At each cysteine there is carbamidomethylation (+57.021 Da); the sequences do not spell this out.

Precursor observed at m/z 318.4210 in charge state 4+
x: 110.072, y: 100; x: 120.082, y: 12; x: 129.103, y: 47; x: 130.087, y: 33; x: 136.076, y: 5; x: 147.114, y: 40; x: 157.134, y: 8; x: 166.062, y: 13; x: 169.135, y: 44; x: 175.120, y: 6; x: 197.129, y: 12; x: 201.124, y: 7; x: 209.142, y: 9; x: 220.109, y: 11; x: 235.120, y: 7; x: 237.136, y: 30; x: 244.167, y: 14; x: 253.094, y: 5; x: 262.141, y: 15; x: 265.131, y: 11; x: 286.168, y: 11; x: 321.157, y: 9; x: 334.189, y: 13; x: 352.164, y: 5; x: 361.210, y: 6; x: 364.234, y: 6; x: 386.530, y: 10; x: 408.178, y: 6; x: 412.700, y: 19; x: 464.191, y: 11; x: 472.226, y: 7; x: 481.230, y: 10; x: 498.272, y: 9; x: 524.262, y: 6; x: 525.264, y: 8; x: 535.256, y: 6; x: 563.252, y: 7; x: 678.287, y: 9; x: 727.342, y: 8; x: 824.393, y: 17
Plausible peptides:
* IPVHPNDHVN[Deamidated]K (confident, 99%)
Formula: C56H87N17O17
Protein: Fumarate hydratase, mitochondrial (FH, P07954)
Residues: 173-183
Taxon: Homo sapiens
Observed mass: 1269.655 Da
Labelled peaks:
- 110.072: Imm-H
- 129.103: y1-H2O
- 130.087: y1-NH3
- 147.114: y1
- 169.135: PV-CO internal
- 197.129: PV internal
- 209.142: VH-CO internal
- 235.120: HP internal
- 237.136: VH internal
- 253.094: DH internal
- 262.141: y2
- 321.157: y8(3+)
- 334.189: PVH internal
- 352.164: DHV internal
- 361.210: y3
- 386.530: y10(3+)
- 412.700: y7(2+)
- 464.191: HPND internal
- 472.226: y8-H2O(2+)
- 481.230: y8(2+)
- 498.272: y4
- 678.287: PNDHVN[Deamidated] internal
- 727.342: y6
- 824.393: y7

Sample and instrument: Sample source (organism): Homo sapiens. Conditions of this sample: method: Q Exactive, LC-MS/MS. Cleavage enzyme: trypsin. How were the ions fragmented? By HCD.